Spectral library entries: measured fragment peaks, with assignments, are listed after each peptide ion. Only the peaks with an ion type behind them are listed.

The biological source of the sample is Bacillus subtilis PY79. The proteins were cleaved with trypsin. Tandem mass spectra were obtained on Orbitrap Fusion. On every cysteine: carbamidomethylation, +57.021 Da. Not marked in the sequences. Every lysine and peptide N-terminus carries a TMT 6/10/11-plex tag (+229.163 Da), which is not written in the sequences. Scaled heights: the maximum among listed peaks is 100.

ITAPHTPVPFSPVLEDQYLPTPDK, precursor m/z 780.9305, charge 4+
110.071 15 imm H
120.081 9 imm F
136.076 28 imm Y
169.134 10 internal PV-28
171.113 10 internal TP-28
197.129 11 internal PV
199.108 10 internal TP
230.170 46 tag ion
243.134 9 internal LE
244.093 6 internal DQ
245.129 5 internal PF
284.160 5 internal SPV
310.213 8 internal PVL
314.150 9 internal PFS-18
332.161 9 internal PFS
343.255 7 b1
376.276 66 y1
444.303 9 b2
474.282 5 b7^2
491.304 18 y2
515.340 26 b3
528.284 7 internal PVPFS
588.357 98 y3
612.392 7 b4
645.876 8 b10^2
749.451 36 b5
768.447 6 y5-18
786.458 100 y5
822.507 9 a6
850.501 74 b6
908.513 8 b15^2
929.541 13 b7-18
966.030 8 b16^2
1018.630 14 a8
1028.612 14 b8-18
1046.621 99 b8
1359.766 73 b11-18
1377.787 36 b11
1456.822 7 b12-18
1474.831 16 b12
1560.866 43 p^2
1686.991 13 b14
Estimated confidence: 99%

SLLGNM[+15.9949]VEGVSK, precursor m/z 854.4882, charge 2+
230.171 80 tag ion
289.208 14 a1
317.203 52 b1
376.276 27 y1
402.292 25 a2
412.276 6 b2-18
430.287 61 b2
463.309 42 y2
515.376 13 a3
543.372 41 b3
562.377 9 y3
600.393 24 b4
619.399 46 y4
686.441 27 a5
714.436 47 b5
730.431 6 y5-18
748.441 34 y5
797.473 29 b6-64
822.491 100 p-64^2
845.492 6 p-18^2
847.509 21 y6
861.470 4 b6
896.542 16 b7-64
930.546 19 y7-64
1025.583 23 b8-64
1044.591 12 y8-64
1082.606 21 b9-64
1101.610 36 y9-64
1181.672 13 b10-64
1214.694 16 y10-64
1327.773 5 y11-64
Estimated confidence: 99%

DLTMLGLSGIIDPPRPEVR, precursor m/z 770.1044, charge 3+
175.119 8 y1
230.171 17 tag ion
274.188 14 y2
345.198 6 b1
458.283 4 b2
500.284 5 y4
559.331 8 b3
577.312 13 internal PPRPE
662.378 2 a4
672.363 2 b4-18
676.380 3 internal PPRPEV
690.372 14 b4
736.412 7 y6-17
753.439 5 y6
775.460 2 a5
803.457 9 b5
833.466 21 y7-17
850.492 100 y7
860.477 16 b6
973.554 8 b7
1060.595 3 b8
1099.604 2 b9-18
1117.617 5 b9
1458.814 8 b12
Estimated confidence: 99%